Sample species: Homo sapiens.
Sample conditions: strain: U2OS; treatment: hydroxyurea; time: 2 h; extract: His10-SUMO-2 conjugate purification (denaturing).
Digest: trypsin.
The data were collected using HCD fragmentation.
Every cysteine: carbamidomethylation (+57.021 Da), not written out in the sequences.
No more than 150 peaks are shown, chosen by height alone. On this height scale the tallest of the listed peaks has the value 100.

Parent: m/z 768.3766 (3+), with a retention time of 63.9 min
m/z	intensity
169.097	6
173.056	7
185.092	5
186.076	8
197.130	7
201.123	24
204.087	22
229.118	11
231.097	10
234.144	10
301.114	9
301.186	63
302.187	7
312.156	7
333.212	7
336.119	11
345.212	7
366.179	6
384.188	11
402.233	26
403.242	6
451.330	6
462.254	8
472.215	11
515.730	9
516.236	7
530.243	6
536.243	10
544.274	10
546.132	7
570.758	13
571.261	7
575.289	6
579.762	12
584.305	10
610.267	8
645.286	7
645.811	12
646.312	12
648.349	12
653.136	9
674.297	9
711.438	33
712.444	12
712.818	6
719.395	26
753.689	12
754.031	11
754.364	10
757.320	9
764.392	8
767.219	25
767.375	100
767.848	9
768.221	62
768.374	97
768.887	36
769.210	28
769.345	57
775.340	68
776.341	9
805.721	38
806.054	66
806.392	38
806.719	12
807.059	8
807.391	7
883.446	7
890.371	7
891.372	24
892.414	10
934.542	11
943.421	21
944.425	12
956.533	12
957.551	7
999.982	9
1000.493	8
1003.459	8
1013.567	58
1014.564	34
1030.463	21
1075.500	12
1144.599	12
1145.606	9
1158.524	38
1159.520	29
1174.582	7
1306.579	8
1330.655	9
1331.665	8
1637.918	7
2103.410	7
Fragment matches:
301.186: y3+ +PGK
402.233: y4+ +T
711.438: y7+ +PVL
956.533: y10+ +GST
1013.567: y11+ +G
1144.599: y12+ +M
764.392: y16++
674.297: b5+
775.340: b6+ +T
943.421: b8+ +PA
472.215: b8++
1030.463: b9+ +S
515.730: b9++
1158.524: b10+ +Q
579.762: b10++
645.286: b11++ +M
757.320: b6-H2O+
570.758: b10-H2O++
169.097: internal PA
197.130: internal PV
231.097: internal ET
384.188: internal PASQ
302.187: y3+ iso1
516.236: b9++ iso1
571.261: b10-H2O++ iso1
712.444: y7+ iso1
776.341: b6+ iso1
944.425: b8+ iso1
1014.564: y11+ iso1
1145.606: y12+ iso1
1159.520: b10+ iso1
First choice: SRWDETPASQMGGSTPVLTPGK picked at isotope +1 (probable, 90%)
Elemental formula: C98H156N28O34S
Source protein: Splicing factor 3B subunit 1 (SF3B1, O75533)
Position in protein: 336-357
Species: Homo sapiens
Precursor neutral mass: 2302.108 Da (M+1 peak)
Order not shown by the fragments: S1-E5, P7-A8, G13-T15, P16-L18, P20-K22